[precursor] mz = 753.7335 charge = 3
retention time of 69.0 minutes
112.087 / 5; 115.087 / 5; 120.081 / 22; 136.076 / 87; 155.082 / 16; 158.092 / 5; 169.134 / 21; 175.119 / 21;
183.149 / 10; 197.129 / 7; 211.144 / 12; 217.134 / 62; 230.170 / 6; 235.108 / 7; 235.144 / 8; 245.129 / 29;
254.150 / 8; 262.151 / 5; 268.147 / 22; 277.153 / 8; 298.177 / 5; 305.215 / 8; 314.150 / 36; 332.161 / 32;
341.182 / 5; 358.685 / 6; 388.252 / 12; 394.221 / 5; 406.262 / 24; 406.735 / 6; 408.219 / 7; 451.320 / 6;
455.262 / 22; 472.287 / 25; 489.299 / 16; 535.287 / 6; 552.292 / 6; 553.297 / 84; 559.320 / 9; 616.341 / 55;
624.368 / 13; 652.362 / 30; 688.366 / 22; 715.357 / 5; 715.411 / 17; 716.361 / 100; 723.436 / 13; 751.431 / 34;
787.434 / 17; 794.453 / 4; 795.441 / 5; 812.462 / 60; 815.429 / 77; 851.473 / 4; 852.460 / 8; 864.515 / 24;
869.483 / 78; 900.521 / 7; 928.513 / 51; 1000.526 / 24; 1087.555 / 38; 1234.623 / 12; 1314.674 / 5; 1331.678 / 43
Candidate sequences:
  [TMTpro]-TM[Oxidation]YVLPFSMGPVGSPLSR [firm]
Formula: C96[13C]7H164N22[15N]2O28S2
Error: +1.0 ppm
Explained intensity: 91%
Neutral mass: 2258.179 Da
Identified fragments: 112.09 -> immonium R-NH3, 120.08 -> immonium F, 136.08 -> immonium Y, 155.08 -> internal-GP, 158.09 -> y1-NH3, 169.13 -> internal-PV-CO, 175.12 -> y1, 183.15 -> internal-LP-CO, 197.13 -> internal-PV, 211.14 -> internal-LP, 217.13 -> internal-PF-CO, 235.11 -> internal-FS, 245.13 -> internal-PF, 254.15 -> internal-GPV, 262.15 -> y2, 298.18 -> internal-SPL, 305.22 -> intact tag, 314.15 -> internal-PFS-H2O, 332.16 -> internal-PFS, 341.18 -> internal-PVGS, 406.26 -> b1, 406.74 -> y8(2+), 455.26 -> y4-NH3, 472.29 -> y4, 489.30 -> b2-CH4SO, 535.29 -> b2-H2O, 553.30 -> b2, 559.32 -> y5, 616.34 -> y6, 652.36 -> b3-CH4SO, 688.37 -> a3, 715.41 -> y7, 716.36 -> b3, 751.43 -> b4-CH4SO, 787.43 -> a4, 794.45 -> y8-H2O, 795.44 -> y8-NH3, 812.46 -> y8, 815.43 -> b4, 851.47 -> y9-H2O, 852.46 -> y9-NH3, 864.52 -> b5-CH4SO, 869.48 -> y9, 900.52 -> a5, 928.51 -> b5, 1000.53 -> y10, 1087.56 -> y11, 1234.62 -> y12, 1331.68 -> y13

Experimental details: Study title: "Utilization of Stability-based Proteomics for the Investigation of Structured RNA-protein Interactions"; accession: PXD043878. The sample was sourced from Homo sapiens. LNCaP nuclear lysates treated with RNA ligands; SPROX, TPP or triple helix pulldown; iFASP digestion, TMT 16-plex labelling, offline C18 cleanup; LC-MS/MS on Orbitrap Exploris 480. Digestion of the proteins employed trypsin. Note that the data were acquired on Orbitrap Exploris 480 with HCD fragmentation.